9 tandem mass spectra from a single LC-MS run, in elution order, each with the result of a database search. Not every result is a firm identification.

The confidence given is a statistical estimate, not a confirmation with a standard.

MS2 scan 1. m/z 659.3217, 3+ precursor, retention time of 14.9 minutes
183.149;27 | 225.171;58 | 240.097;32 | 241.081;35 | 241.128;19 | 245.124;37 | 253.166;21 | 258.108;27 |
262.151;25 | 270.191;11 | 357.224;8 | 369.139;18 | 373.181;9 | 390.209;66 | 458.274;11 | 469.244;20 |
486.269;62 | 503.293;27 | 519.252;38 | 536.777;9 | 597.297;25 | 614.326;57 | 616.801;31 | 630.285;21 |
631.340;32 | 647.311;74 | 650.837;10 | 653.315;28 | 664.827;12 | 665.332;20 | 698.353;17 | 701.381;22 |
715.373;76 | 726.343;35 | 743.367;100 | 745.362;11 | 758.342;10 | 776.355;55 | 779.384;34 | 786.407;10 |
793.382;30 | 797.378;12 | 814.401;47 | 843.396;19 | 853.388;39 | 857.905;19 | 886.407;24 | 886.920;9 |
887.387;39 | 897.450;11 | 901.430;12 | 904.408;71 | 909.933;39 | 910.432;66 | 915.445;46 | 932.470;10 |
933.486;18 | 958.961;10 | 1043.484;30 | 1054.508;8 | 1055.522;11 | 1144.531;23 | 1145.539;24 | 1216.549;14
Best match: RLSEQEATRQEQEQSR as its M+1 isotope
Probability correct: 0.99
Protein's organism: Leishmania mexicana
Fragment assignments:
240.10: internal-EQ-H2O
245.12: y2-NH3
253.17: b2-NH3
258.11: internal-EQ
262.15: y2
270.19: b2
357.22: b3
373.18: y3-NH3
390.21: y3
458.27: a4
469.24: b4-NH3
486.27: b4
519.25: y4
597.30: b5-NH3
614.33: b5
616.80: y10++
630.29: y5-NH3
647.31: y5
653.32: parent-NH3+++
664.83: b11++
665.33: b11++ iso1
715.37: a6
726.34: b6-NH3
743.37: b6
745.36: y12++
758.34: y6-H2O
776.36: y6
786.41: a7
793.38: b13++
797.38: b7-NH3
814.40: b7
853.39: y14++
886.41: y7-H2O
887.39: y7-NH3
897.45: b8-H2O
904.41: y7
909.93: y15++
910.43: y15++ iso1
915.45: b8
1043.48: y8-NH3
1144.53: y9-NH3
1145.54: y9-NH3 iso1

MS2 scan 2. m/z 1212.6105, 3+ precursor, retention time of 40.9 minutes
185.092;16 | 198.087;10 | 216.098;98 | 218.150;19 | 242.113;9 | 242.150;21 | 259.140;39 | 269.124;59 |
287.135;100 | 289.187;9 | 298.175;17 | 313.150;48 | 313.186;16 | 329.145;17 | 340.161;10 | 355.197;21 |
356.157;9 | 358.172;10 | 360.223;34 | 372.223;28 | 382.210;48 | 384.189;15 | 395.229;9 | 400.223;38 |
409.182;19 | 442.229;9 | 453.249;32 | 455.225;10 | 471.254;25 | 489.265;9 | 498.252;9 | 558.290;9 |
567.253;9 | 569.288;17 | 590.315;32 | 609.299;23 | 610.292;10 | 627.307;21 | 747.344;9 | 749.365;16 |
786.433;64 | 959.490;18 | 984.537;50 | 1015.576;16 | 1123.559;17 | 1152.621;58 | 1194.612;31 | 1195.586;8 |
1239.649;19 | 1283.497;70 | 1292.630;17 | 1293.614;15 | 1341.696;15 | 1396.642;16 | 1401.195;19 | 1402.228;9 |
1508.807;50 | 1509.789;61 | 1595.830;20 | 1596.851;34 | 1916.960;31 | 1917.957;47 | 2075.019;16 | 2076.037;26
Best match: SAGALASSTSPSQAATAVSAPSHSPATSPAPTPVTEAAAK as its M+3 isotope
Probability correct: 0.80
Also possible: SAGALASSTSPSQ[Deamidated]AATAVSAPSHSPATSPAPTPVTEAAAK as its M+2 isotope (prob. 0.10)
A deamidated peptide is hard to tell from a heavier isotope of the unmodified one.
Protein's organism: Leishmania mexicana
Fragment assignments (best match):
185.09: internal-SP
198.09: b3-H2O
216.10: b3
218.15: y2
242.15: internal-GAL
259.14: a4
269.12: b4-H2O
287.14: b4
289.19: y3
298.18: internal-TPV
313.15: internal-PSQ
313.19: internal-AGAL
355.20: internal-VSAP
358.17: internal-SQAA
360.22: y4
372.22: a5
382.21: b5-H2O
384.19: internal-PSQA
395.23: internal-PTPV
400.22: b5
409.18: internal-PSHS
453.25: b6-H2O
455.23: internal-PSQAA
471.25: b6
489.27: y5
498.25: internal-PVTEA
558.29: b7
590.32: y6
627.31: b8-H2O
786.43: y8
984.54: y10
1152.62: y12
1239.65: y13
1508.81: y16
1595.83: y17
1916.96: y20
1917.96: y20 iso1
2075.02: y22
2076.04: y22 iso1

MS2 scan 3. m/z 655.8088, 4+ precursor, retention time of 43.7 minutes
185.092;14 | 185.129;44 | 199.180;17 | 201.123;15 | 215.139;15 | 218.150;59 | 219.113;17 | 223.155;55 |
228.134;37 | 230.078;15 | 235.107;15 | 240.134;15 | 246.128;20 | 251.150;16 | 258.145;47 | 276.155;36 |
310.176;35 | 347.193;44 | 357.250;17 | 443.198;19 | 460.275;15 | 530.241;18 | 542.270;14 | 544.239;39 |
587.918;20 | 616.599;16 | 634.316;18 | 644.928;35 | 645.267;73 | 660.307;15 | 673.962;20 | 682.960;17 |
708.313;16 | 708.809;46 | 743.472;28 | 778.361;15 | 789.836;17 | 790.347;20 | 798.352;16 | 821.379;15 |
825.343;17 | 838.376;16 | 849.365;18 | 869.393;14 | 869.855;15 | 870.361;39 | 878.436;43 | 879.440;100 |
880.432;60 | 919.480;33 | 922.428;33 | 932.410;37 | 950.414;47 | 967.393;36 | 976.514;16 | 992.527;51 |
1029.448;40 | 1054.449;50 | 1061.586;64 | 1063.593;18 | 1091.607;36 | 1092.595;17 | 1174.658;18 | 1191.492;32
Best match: GDNRVC[Carbamidomethyl]FTHVDN[Deamidated]YC[Carbamidomethyl]HGLIIAEK as its M+1 isotope
Probability correct: 0.55
Also possible: GDNRVC[Carbamidomethyl]FTHVDNYC[Carbamidomethyl]HGLIIAEK as its M+2 isotope (prob. 0.30)
A deamidated peptide is hard to tell from a heavier isotope of the unmodified one.
Protein's organism: Leishmania mexicana
Fragment assignments (best match):
258.15: y2-H2O
276.16: y2
347.19: y3
443.20: b4
460.28: y4
542.27: b5
544.24: b9++
645.27: b16+++
682.96: b17+++
708.81: b12++
743.47: y7
790.35: b13++
821.38: a7
849.37: b7
870.36: b14++
922.43: a8
932.41: b8-H2O
950.41: b8
967.39: b16++

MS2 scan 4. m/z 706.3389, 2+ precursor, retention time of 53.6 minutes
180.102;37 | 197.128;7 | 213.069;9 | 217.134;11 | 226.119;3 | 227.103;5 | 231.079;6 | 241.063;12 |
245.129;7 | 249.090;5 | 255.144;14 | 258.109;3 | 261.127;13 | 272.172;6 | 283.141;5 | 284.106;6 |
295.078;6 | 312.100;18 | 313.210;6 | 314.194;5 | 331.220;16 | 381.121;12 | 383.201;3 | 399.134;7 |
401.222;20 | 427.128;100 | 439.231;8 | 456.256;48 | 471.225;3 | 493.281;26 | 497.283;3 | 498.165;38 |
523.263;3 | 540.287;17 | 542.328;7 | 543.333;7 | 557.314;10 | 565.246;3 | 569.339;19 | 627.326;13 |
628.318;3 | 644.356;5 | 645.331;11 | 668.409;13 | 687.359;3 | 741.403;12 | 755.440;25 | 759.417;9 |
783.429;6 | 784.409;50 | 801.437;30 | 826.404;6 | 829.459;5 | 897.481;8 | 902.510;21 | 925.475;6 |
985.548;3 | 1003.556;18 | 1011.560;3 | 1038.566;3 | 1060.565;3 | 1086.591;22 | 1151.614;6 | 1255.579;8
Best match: C[Pyro-carbamidomethyl]PADALPFPERR
Probability correct: 0.75
Fragment assignments:
213.07: a2
217.13: internal-PF-CO
227.10: internal-PE
241.06: b2
245.13: internal-PF
258.11: internal-ADA
284.11: a3
312.10: b3
313.21: y2-H2O
314.19: y2-NH3
331.22: y2
383.20: internal-PER
399.13: a4
401.22: y6++
427.13: b4
471.23: internal-PFPE
493.28: y8++
498.17: b5
540.29: y4-NH3
557.31: y4
627.33: internal-PFPER
687.36: y5-NH3
783.43: y6-H2O
784.41: y6-NH3
801.44: y6
985.55: y8

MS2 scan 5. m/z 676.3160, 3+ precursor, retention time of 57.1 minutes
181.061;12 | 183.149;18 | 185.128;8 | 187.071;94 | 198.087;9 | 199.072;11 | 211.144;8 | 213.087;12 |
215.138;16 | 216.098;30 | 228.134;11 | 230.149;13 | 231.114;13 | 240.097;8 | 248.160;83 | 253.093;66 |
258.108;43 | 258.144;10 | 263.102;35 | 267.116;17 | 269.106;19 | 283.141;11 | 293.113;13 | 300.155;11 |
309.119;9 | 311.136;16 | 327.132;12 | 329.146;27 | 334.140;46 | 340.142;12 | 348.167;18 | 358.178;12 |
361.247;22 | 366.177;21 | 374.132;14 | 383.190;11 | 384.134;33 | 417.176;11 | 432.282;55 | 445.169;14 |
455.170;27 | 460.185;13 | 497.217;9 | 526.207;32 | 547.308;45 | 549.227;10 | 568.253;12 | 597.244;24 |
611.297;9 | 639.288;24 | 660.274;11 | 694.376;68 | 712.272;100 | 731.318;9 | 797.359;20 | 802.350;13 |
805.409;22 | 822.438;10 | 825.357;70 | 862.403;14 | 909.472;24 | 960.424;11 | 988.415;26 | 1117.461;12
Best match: DAAAMHDLYESQFDALTK as its M+1 isotope
Probability correct: 0.99
Protein's organism: Leishmania mexicana
Fragment assignments:
185.13: internal-AL
187.07: b2
198.09: internal-SQ-H2O
215.14: internal-LT
216.10: internal-SQ
230.15: y2-H2O
240.10: b3-H2O
248.16: y2
253.09: internal-HD
258.11: b3
263.10: internal-FD
269.11: internal-MH
293.11: internal-YE
300.16: internal-DAL
311.14: b4-H2O
329.15: b4
334.14: internal-FDA
340.14: internal-AMH
361.25: y3
366.18: internal-HDL
384.13: internal-MHD
432.28: y4
455.17: internal-AMHD
460.19: b5
497.22: internal-MHDL
547.31: y5
597.24: b6
694.38: y6
712.27: b7
797.36: a8
805.41: y7-NH3
822.44: y7
825.36: b8
909.47: y8
960.42: a9
988.42: b9
1117.46: b10

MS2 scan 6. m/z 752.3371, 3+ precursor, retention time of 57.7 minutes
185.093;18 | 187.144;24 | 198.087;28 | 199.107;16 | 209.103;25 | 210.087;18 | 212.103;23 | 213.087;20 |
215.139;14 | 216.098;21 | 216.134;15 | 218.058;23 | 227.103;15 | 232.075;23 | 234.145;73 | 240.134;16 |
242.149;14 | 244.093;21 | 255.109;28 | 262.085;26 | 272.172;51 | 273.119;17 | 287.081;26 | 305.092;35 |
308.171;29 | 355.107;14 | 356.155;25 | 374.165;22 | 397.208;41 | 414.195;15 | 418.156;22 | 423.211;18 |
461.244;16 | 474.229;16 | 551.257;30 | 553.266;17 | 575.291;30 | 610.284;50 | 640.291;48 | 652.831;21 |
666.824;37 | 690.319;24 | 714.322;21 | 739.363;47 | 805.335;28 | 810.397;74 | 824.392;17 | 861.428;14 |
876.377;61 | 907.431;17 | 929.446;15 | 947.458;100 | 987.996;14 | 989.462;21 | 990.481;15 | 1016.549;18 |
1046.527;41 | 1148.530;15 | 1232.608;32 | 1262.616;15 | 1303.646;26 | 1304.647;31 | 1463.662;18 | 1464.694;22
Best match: GSQTC[Carbamidomethyl]GSLC[Carbamidomethyl]AWVHAVNEYSK as its M+1 isotope
Probability correct: 0.99
Protein's organism: Leishmania mexicana
Fragment assignments:
199.11: y3++
216.13: y2-H2O
234.15: y2
255.11: b3-H2O
273.12: b3
287.08: internal-C[Carbamidomethyl]GS-H2O
305.09: internal-C[Carbamidomethyl]GS
308.17: internal-VHA
356.16: b4-H2O
374.17: b4
397.21: y3
414.20: internal-AVNE
418.16: internal-C[Carbamidomethyl]AW
423.21: internal-WVH
474.23: y8++
640.29: y5
739.36: y6
810.40: y7
929.45: y8-H2O
947.46: y8
1046.53: y9
1232.61: y10
1303.65: y11
1304.65: y11 iso1
1463.66: y12

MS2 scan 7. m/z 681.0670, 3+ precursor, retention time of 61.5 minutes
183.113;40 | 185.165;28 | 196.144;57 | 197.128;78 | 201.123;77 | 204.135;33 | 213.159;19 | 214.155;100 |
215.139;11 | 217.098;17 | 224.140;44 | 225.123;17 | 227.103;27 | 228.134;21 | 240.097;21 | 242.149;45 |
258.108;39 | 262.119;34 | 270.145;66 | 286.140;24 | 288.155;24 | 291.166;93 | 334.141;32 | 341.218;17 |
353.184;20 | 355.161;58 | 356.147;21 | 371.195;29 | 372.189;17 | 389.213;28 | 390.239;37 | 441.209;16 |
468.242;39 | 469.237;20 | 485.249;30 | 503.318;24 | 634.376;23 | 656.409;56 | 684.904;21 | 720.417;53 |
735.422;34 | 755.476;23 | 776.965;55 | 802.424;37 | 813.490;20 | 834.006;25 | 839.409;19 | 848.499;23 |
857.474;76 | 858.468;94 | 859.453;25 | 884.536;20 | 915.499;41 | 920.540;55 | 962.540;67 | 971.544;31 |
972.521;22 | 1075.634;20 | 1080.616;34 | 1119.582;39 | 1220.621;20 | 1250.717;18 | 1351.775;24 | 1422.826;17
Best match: VTSSLIATGLGERVPLALSR as its M+1 isotope
Probability correct: 0.90
Protein's organism: Leishmania mexicana
Fragment assignments:
183.11: b2-H2O
201.12: b2
228.13: internal-GLG
270.15: b3-H2O
288.16: b3
634.38: y12++
656.41: y6
684.90: y13++
720.42: y14++
755.48: y7
776.97: y15++
920.54: y18++
962.54: y19-NH3++
1080.62: y10-NH3
1250.72: y12-NH3
1351.78: y13-NH3

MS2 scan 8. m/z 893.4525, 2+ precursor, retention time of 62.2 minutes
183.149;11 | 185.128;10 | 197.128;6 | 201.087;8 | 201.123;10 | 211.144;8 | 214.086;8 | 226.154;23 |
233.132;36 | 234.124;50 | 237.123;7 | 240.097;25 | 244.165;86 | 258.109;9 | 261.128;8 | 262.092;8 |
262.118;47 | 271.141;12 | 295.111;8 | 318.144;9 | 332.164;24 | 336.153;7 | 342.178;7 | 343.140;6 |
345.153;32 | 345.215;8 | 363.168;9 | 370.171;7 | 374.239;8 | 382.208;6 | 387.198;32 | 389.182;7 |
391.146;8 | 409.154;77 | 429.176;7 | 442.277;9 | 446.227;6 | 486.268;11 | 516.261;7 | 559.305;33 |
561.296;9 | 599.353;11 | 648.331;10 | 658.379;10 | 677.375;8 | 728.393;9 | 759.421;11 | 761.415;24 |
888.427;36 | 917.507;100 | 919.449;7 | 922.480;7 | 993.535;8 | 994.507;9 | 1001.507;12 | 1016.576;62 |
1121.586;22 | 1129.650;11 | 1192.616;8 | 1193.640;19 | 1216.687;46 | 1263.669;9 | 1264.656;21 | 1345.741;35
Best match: NFM[Oxidation]IAAQAYTVLSDPK as its M+1 isotope
Probability correct: 0.99
Protein's organism: Leishmania mexicana
Fragment assignments:
226.15: y2-H2O
234.12: a2
244.17: y2
262.12: b2
271.14: internal-AAQ
318.14: internal-AYT-H2O
332.16: internal-M[Oxidation]IA
336.15: internal-AYT
342.18: internal-AAQA
345.15: b3-CH4SO
363.17: internal-QAY
391.15: b3-H2O
409.15: b3
446.23: y4
559.31: y5
561.30: y10++
658.38: y6
759.42: y7
922.48: y8
993.54: y9
1121.59: y10
1192.62: y11
1263.67: y12

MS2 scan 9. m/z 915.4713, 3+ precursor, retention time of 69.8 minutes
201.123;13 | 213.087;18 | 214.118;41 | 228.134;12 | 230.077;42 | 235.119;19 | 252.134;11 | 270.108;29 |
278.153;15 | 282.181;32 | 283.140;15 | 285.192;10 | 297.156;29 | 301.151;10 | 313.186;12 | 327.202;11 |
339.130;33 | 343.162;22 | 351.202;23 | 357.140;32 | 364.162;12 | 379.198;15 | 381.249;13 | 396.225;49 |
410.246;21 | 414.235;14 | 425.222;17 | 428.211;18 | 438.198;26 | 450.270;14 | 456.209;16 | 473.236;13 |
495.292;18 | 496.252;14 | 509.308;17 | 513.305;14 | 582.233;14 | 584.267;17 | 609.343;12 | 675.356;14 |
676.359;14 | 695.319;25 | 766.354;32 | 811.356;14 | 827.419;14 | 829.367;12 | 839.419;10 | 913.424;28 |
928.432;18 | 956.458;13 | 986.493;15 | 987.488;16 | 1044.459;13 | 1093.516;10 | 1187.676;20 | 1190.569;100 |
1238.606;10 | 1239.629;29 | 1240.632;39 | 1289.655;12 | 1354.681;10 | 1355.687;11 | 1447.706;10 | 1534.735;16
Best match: GGVVSLLPDGSVQSSAVPHESMLAFMK as its M+1 isotope
Probability correct: 0.98
Protein's organism: Leishmania mexicana
Fragment assignments:
214.12: b3
270.11: internal-PDG
278.15: y2
285.19: a4
313.19: b4
357.14: internal-PDGS
364.16: internal-PHE
425.22: y3
456.21: internal-PDGSV
495.29: b6-H2O
513.31: b6
582.23: internal-PHESM
584.27: internal-PDGSVQ
609.34: y5
695.32: internal-PHESML
827.42: y7
956.46: y8
1093.52: y9
1190.57: y10
1447.71: y13
1534.74: y14

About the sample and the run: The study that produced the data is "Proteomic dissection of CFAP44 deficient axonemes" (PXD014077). Origin (species): Leishmania mexicana MHOM/GT/2001/U1103. The sample: strain: MHOM/GT/2001/U1103 Cas9 T7; material: flagellar skeletons (axonemes) of promastigotes; genotype: parental (Cas9 T7); extract: detergent- and salt-insoluble flagellar skeleton fraction. Enzyme used for proteolysis: trypsin. The measurements used Q Exactive as the mass spectrometer and HCD for fragmentation.